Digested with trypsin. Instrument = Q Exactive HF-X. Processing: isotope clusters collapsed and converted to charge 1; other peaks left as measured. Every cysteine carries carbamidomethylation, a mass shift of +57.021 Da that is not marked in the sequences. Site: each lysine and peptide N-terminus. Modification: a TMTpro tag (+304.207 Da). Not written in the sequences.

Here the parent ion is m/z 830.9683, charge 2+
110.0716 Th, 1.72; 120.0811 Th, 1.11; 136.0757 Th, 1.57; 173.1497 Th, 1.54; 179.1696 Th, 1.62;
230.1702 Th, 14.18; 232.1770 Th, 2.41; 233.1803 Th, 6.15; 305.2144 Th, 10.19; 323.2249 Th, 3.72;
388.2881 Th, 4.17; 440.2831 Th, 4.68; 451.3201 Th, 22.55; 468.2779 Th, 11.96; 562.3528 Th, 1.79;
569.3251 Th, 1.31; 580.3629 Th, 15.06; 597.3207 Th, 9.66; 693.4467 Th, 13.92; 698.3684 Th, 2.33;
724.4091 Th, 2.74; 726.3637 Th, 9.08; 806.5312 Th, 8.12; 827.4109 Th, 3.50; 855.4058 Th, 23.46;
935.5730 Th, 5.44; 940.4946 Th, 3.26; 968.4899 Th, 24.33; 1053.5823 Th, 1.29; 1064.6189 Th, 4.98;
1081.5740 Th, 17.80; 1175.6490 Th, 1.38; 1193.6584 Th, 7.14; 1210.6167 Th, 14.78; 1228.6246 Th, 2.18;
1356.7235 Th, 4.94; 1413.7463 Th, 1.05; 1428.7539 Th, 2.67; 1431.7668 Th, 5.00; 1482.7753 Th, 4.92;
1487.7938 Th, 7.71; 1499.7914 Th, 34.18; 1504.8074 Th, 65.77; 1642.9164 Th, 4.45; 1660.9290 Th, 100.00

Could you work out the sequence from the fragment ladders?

Neutral mass 1659.922 Da (precursor m/z 830.9683, 2+).

y-ion ladder, read starting at the C-terminus, from H2O plus a proton (19.018):
y1 451.3201: +432.3023 = K(+304.21)
y2 580.3629: +129.0428 = E
y3 693.4467: +113.0838 = L/I
y4 806.5312: +113.0845 = L/I
y5 935.5730: +129.0418 = E
y6 1064.6189: +129.0459 = E
y7 1193.6584: +129.0395 = E
Delta mass, final y ion to intact peptide (MH+): 467.27 = Y with the terminal +304.21

b ladder from the N-terminus, baseline proton = 1.007:
b1 468.2779: +467.2706 = Y with the terminal +304.21
b2 597.3207: +129.0428 = E
b3 726.3637: +129.0430 = E
b4 855.4058: +129.0421 = E
b5 968.4899: +113.0841 = L/I
b6 1081.5740: +113.0841 = L/I
b7 1210.6167: +129.0427 = E
End of the b ladder to MH+ - H2O: 432.30 = K(+304.21)

The assignment is YEEELLEK, and calculation gives its mass as 1659.922 Da. Caveat: nothing in these steps tells L from I.

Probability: 0.99
Labelled peaks:
precursor+: 1660.9290
b(5)+: 968.4899
b(4)+: 855.4058
y(1)+: 451.3201
b(6)+: 1081.5740
y(2)+: 580.3629
b(7)+: 1210.6167
y(3)+: 693.4467
b(1)+: 468.2779
whole tag: 305.2144
b(2)+: 597.3207
b(3)+: 726.3637
y(4)+: 806.5312
y(7)+: 1193.6584
y(5)+: 935.5730
y(6)+: 1064.6189
a(1)+: 440.2831
a(4)+: 827.4109
a(5)+: 940.4946
a(3)+: 698.3684
y(2)-H2O+: 562.3528
Y immonium: 136.0757
y(7)-H2O+: 1175.6490
a(2)+: 569.3251
a(6)+: 1053.5823